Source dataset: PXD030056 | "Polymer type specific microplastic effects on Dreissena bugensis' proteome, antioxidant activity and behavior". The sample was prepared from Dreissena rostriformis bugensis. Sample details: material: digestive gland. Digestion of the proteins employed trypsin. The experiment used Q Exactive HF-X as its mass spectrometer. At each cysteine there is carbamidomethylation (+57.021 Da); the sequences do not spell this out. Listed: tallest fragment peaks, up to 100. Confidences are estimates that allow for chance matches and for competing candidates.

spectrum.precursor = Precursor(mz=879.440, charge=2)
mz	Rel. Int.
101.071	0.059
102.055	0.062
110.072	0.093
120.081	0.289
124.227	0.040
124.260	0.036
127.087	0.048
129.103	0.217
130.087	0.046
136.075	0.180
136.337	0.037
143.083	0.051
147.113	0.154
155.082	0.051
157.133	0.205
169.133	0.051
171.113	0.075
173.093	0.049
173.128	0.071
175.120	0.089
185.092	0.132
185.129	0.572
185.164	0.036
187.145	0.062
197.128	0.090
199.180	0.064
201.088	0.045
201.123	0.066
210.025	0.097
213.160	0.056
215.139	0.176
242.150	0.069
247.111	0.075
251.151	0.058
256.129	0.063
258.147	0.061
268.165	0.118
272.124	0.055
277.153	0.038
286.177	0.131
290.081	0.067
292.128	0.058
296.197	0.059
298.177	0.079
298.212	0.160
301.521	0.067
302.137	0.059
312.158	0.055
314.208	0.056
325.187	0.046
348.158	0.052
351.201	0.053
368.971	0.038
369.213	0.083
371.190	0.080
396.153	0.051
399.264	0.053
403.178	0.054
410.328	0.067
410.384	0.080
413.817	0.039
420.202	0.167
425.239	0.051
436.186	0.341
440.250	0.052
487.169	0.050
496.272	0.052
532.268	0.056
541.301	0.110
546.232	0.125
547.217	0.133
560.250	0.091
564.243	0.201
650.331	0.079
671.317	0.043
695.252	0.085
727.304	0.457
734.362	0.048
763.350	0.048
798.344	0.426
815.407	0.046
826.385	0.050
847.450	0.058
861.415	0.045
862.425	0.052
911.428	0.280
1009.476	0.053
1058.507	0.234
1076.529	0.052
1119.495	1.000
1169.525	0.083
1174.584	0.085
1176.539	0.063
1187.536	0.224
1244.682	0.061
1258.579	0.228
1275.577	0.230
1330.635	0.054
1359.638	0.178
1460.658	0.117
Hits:
1. IALTTAEFLAYQCEK: confident, 99%
Modified residues: only the fixed ones; Elemental formula: C79H124N18O25S; Share of listed intensity explained: 55%; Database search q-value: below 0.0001; Order not fixed by the main ion series: I1-A2, C13-E14
Fragment ions: {"y1": 147.113, "y3": 436.186, "y4": 564.243, "y5": 727.304, "y6": 798.344, "y7": 911.428, "y8": 1058.507, "y9": 1187.536, "y10": 1258.579, "y11": 1359.638, "y12": 1460.658, "b2": 185.129, "b3": 298.212, "b4": 399.264, "b8": 847.450, "y1-H2O": 129.103, "y1-NH3": 130.087, "y2-H2O": 258.147, "y4-H2O": 546.232, "y4-NH3": 547.217, "y9-H2O": 1169.525, "y11-H2O 2+": 671.317, "a2": 157.133, "int TA-H2O": 155.082, "int TA": 173.093, "int LT-CO": 187.145, "int LT-H2O": 197.128, "int AE": 201.088, "int LT": 215.139, "int ALT-H2O": 268.165, "int ALT": 286.177, "int CE": 290.081, "int YQ": 292.128, "int AEF": 348.158, "immonium Q": 101.071, "immonium E": 102.055, "immonium F": 120.081, "immonium Y": 136.075}